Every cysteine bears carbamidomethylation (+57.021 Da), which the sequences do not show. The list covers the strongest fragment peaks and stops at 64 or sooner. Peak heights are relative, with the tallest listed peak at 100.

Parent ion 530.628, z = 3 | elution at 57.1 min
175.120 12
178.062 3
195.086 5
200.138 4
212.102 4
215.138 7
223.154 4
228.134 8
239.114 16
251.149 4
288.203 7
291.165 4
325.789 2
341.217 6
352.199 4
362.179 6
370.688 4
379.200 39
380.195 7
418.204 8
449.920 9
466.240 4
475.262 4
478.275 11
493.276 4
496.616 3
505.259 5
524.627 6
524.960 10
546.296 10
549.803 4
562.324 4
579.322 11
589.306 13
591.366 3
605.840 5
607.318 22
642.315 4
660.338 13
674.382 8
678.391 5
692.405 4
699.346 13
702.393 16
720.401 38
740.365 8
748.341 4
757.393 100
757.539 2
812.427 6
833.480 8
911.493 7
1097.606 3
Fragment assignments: 175.120 [y1+] | 200.138 [internal IN-CO] | 212.102 [internal PN] | 215.138 [a2+] | 223.154 [internal LH-CO] | 228.134 [internal IN] | 251.149 [internal LH] | 341.217 [internal INI] | 352.199 [a3+] | 362.179 [b3-H2O+] | 370.688 [y6-NH3++] | 379.200 [y6++] | 380.195 [b3+] | 418.204 [y3+] | 449.920 [y11+++] | 475.262 [b4-H2O+] | 478.275 [internal LHIN] | 493.276 [b4+] | 524.627 [p-H2O+++] | 524.960 [p-NH3+++] | 546.296 [y4+] | 579.322 [a5+] | 589.306 [b5-H2O+] | 605.840 [y10++] | 607.318 [b5+] | 660.338 [y5+] | 674.382 [y11++] | 692.405 [a6+] | 702.393 [b6-H2O+] | 720.401 [b6+] | 740.365 [y6-NH3+] | 757.393 [y6+] | 833.480 [b7+] | 1097.606 [y9+]
Suggested sequence: ELHINIIPNKQDR
Confidence in the match: tentative, 50%
Not ruled out: ELHINLIPNKQDR - tentative, 50%

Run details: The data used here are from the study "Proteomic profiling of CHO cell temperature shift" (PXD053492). The sample originates from Cricetulus griseus. Experimental condition: strain: CHO-K1 (monoclonal antibody producing); material: cells; medium: SFM-II; treatment: temperature shift to 31 °C. Proteolysis: trypsin. The peptide ions were fragmented by HCD; the mass spectrometer was Orbitrap Eclipse.